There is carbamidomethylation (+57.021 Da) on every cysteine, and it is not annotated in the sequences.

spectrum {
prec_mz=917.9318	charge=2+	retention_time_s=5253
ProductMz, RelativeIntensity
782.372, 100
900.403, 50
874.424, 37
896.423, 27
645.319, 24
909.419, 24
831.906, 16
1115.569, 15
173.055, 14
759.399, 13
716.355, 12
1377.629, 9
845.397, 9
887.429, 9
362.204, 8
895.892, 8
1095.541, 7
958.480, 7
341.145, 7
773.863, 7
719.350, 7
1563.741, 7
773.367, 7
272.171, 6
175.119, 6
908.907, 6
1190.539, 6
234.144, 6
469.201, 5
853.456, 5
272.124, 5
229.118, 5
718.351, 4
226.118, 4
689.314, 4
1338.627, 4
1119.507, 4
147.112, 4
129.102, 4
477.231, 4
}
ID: (+43.01)-EVPQDQHLEAPADQSK
Conf.: 99%
Precursor mass error: -0.1 ppm | Bonds covered: 12 of 15 | Taxon: Homo sapiens
Fragment annotation: 129.102 y1-H2O, 147.112 y1, 173.055 b1, 226.118 PQ internal, 234.144 y2, 272.124 b2, 341.145 PQD internal, 362.204 y3, 469.201 PQDQ internal, 477.231 y4, 645.319 y6, 716.355 y7, 719.350 PQDQHL internal, 773.367 y14-H2O++, 773.863 y14-NH3++, 782.372 y14++, 831.906 y15++, 845.397 y8, 909.419 prec-NH3++, 958.480 y9, 1095.541 y10, 1119.507 b9, 1190.539 b10, 1338.627 y12, 1563.741 y14

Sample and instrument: Sample source (organism): Homo sapiens. The sample: material: cell line; strain: 59M. Enzymatic digestion was performed using trypsin. Fragmentation was carried out by HCD.